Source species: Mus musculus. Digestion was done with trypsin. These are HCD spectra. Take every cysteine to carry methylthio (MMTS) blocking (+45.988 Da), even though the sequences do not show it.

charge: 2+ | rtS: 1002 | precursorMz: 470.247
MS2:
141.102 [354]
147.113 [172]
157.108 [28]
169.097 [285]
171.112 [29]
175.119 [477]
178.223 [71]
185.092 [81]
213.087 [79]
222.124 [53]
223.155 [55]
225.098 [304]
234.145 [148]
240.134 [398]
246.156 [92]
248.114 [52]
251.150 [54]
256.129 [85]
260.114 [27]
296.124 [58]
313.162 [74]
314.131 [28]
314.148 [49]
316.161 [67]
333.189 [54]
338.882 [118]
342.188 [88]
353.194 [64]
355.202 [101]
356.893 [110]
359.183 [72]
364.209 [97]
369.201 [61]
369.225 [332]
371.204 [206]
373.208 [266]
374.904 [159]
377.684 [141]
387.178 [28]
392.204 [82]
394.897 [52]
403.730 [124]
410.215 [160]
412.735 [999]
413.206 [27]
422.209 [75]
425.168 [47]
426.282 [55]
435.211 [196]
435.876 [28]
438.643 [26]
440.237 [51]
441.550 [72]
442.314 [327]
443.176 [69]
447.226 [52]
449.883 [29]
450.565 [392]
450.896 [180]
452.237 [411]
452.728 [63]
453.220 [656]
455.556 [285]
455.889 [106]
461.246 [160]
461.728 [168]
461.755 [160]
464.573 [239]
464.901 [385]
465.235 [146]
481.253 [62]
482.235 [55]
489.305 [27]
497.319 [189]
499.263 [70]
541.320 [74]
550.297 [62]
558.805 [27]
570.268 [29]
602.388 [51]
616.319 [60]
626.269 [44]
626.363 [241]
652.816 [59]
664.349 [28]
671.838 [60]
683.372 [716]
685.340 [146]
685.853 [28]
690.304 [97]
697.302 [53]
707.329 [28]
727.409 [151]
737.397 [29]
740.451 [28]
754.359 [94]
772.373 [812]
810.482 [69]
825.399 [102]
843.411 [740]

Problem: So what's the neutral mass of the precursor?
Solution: Result 938.479 Da; calc: (m/z − 1.00728) × 2.

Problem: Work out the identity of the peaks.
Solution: 157.108 is y1-H2O, 175.119 is y1, 185.092 is a2, 213.087 is b2, 296.124 is b3-H2O, 314.131 is b3, 355.202 is y6-H2O++, 364.209 is y6++, 369.225 is y3, 403.730 is y7-H2O++, 412.735 is y7++, 425.168 is b4-H2O, 443.176 is b4, 461.246 is p-H2O++, 497.319 is y4, 626.363 is y5, 727.409 is y6

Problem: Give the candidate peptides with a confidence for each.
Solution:
* DPTEKPPR: very high, 99%